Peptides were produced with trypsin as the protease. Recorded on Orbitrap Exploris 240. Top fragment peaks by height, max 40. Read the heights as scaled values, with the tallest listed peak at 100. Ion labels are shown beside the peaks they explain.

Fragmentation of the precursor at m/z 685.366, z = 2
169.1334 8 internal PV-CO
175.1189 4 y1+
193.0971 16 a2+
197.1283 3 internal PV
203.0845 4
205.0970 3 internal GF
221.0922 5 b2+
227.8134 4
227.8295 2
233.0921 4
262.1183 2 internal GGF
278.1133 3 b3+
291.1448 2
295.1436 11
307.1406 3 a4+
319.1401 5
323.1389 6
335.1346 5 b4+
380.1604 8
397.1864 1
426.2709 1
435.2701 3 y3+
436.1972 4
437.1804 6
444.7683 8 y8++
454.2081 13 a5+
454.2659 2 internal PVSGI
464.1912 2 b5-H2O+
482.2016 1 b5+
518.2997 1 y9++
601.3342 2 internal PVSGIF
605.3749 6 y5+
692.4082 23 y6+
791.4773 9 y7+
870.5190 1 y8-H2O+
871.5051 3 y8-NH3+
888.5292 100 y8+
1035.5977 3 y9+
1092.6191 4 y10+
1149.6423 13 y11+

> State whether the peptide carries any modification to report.
No modification to report.

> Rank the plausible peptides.
GYGGFPVSGIFLR (99%)